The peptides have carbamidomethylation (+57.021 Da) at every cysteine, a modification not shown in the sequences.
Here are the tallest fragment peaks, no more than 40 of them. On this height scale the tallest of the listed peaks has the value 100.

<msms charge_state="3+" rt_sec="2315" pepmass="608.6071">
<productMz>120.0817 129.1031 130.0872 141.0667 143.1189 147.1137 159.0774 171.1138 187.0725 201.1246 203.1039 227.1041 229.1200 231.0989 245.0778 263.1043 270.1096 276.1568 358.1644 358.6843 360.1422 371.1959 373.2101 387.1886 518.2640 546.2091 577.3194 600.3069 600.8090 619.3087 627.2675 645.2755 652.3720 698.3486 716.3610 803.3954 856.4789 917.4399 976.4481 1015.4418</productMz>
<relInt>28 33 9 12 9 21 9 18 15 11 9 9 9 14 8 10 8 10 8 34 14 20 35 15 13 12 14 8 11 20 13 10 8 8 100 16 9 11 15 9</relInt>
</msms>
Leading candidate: ADTEEVFN(+0.98)NSPTNQEK
How sure: 90%
Other possibilities: ADTEEVFNN(+0.98)SPTNQEK (prob. 5%)
Mods: deamidation on N8
Calculated monoisotopic mass: 1822.7857 Da
Precursor mass error: +7.5 ppm
Explained intensity: 73%
Cleavages seen: 10 of 15
Protein: Probable methyltransferase-like protein 25 (METTL25, Q8N6Q8)
Neutral mass: 1822.799 Da
Explained peaks, taking the likeliest candidate: 120.0817 imm F; 129.1031 y(1)-H2O; 130.0872 y(1)-NH3; 147.1137 y(1); 159.0774 a(2); 187.0725 b(2); 201.1246 internal-EV-CO; 203.1039 internal-TE-CO; 229.1200 internal-EV; 231.0989 internal-TE; 263.1043 internal-FN(+0.98); 270.1096 b(3)-H2O; 276.1568 y(2); 358.1644 internal-EEV; 358.6843 y(6)++; 360.1422 internal-TEE; 387.1886 y(3)-NH3; 518.2640 y(4); 546.2091 b(5); 619.3087 y(5); 627.2675 b(6)-H2O; 645.2755 b(6); 698.3486 y(6)-H2O; 716.3610 y(6); 803.3954 y(7); 917.4399 y(8); 1015.4418 y(9)-NH3

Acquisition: Derived from Homo sapiens. Protease used: trypsin. The spectra were recorded with HCD fragmentation.